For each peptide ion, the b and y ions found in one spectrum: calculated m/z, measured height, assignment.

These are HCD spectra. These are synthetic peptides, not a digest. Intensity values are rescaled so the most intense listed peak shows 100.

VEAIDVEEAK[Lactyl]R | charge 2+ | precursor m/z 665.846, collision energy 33
175.119: 31.5 y1
229.118: 82.5 b2
300.155: 65.6 b3
375.235: 6.4 y2
413.239: 1.5 b4
446.272: 13.3 y3
528.266: 3.1 b5
575.315: 16.4 y4
627.335: 1.7 b6
704.357: 41.3 y5
803.426: 39.5 y6
918.453: 100.0 y7
1031.537: 33.8 y8
1102.574: 57.7 y9
1231.616: 7.7 y10

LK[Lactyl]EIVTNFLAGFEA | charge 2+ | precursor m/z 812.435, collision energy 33
219.098: 34.3 y2
314.207: 64.9 b2
366.166: 11.5 y3
423.187: 9.1 y4
435.750: 19.7 b7 2+
443.250: 99.5 b3
494.225: 10.5 y5
509.284: 62.0 b8 2+
556.334: 47.2 b4
565.826: 26.0 b9 2+
601.345: 8.5 b10 2+
607.309: 5.6 y6
655.403: 53.5 b5
703.390: 4.0 b12 2+
756.450: 15.1 b6
870.493: 92.3 b7
1017.562: 100.0 b8
1130.646: 6.0 b9
1258.704: 6.4 b11

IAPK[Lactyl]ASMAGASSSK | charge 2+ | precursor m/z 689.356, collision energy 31
147.113: 4.6 y1
185.128: 8.4 b2
234.145: 4.5 y2
282.181: 0.2 b3
321.177: 2.5 y3
408.209: 4.4 y4
421.726: 0.1 b8 2+
450.236: 0.1 b9 2+
479.246: 1.2 y5
482.297: 0.7 b4
536.267: 4.5 y6
548.769: 3.4 y11 2+
553.334: 0.6 b5
597.295: 100.0 y12 2+
607.305: 5.2 y7
616.303: 0.1 b13 2+
632.814: 4.0 y13 2+
640.366: 0.3 b6
738.345: 3.0 y8
771.407: 0.3 b7
825.377: 10.3 y9
896.414: 22.2 y10
970.503: 0.1 b10
1096.530: 6.2 y11
1144.567: 0.1 b12
1193.583: 9.6 y12
1264.620: 0.1 y13

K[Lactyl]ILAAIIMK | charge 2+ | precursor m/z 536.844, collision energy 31
147.113: 26.0 y1
278.153: 29.4 y2
314.207: 33.5 b2
323.701: 1.9 y6 2+
341.729: 0.5 b6 2+
391.237: 21.4 y3
427.292: 15.9 b3
498.329: 5.0 b4
504.321: 7.2 y4
569.366: 8.7 b5
646.396: 31.7 y6
682.450: 7.8 b6
759.480: 100.0 y7
795.534: 1.0 b7
872.564: 20.8 y8
926.574: 0.2 b8

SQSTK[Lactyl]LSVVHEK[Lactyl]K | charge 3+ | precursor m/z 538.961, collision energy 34
147.113: 27.8 y1
216.098: 74.4 b2
303.130: 6.8 b3
307.169: 11.9 y4 2+
347.229: 41.8 y2
356.703: 7.8 y5 2+
406.237: 2.1 y6 2+
449.753: 23.2 y7 2+
476.271: 23.7 y3
506.295: 21.2 y8 2+
604.294: 2.9 b5
606.353: 27.4 y9 2+
613.330: 75.1 y4
656.877: 12.6 y10 2+
700.393: 28.6 y11 2+
712.399: 52.0 y5
804.410: 2.6 b7
811.467: 24.9 y6
898.499: 100.0 y7
1011.583: 72.5 y8
1211.699: 15.2 y9

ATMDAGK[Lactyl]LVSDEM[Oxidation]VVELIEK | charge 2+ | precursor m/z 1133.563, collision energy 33
147.113: 34.4 y1
173.092: 21.9 b2
276.155: 44.7 y2
389.239: 37.9 y3
419.159: 26.1 b4
490.197: 26.5 b5
502.324: 51.9 y4
631.366: 53.2 y5
730.435: 48.0 y6
747.334: 31.5 b7
860.418: 21.7 b8
1220.608: 18.0 y10
1307.640: 100.0 y11
1406.708: 64.1 y12
1519.792: 55.7 y13

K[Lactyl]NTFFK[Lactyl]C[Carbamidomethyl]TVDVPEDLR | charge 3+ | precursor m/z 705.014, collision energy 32
175.119: 71.0 y1
202.119: 12.6 y3 2+
282.145: 4.9 b4 2+
288.203: 100.0 y2
315.166: 54.1 b2
416.214: 8.6 b3
422.214: 1.8 y7 2+
455.737: 13.6 b6 2+
522.272: 6.7 y9 2+
532.273: 11.7 y4
563.282: 16.5 b4
602.287: 13.2 y10 2+
629.325: 93.5 y5
710.351: 14.0 b5
728.394: 52.3 y6
843.421: 85.8 y7
855.906: 4.9 b13 2+
910.467: 26.2 b6
942.489: 23.7 y8
969.961: 2.9 b15 2+
1043.537: 11.8 y9

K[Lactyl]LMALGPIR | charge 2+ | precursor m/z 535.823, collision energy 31
175.119: 16.7 y1
278.184: 0.2 y5 2+
288.203: 4.0 y2
314.207: 28.4 b2
379.223: 0.9 y7 2+
385.256: 7.5 y3
442.277: 33.1 y4
445.248: 18.8 b3
516.285: 5.2 b4
555.361: 28.0 y5
626.398: 38.8 y6
629.369: 1.7 b5
686.391: 0.5 b6
757.439: 100.0 y7
870.523: 19.9 y8

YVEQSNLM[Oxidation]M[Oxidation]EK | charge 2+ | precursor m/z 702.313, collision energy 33
147.113: 57.4 y1
263.139: 100.0 b2
276.155: 85.0 y2
392.182: 24.2 b3
423.191: 32.5 y3
570.226: 46.7 y4
683.310: 23.0 y5
797.353: 18.2 y6
884.385: 51.8 y7
1012.444: 23.3 y8
1141.486: 47.8 y9
1240.555: 6.3 y10

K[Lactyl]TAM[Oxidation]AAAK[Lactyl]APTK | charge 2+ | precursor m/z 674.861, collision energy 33
147.113: 20.9 y1
248.160: 11.5 y2
302.171: 45.3 b2
345.213: 100.0 y3
373.208: 51.0 b3
416.250: 54.5 y4
488.760: 5.2 y9 2+
520.244: 28.7 b4
524.279: 2.8 y10 2+
591.281: 6.2 b5
616.366: 29.9 y5
662.318: 6.0 b6
687.404: 48.8 y6
733.355: 9.0 b7
758.441: 55.1 y7
829.478: 83.3 y8
933.471: 3.1 b8
976.513: 34.3 y9
1004.508: 3.3 b9
1047.550: 66.0 y10
1148.598: 23.6 y11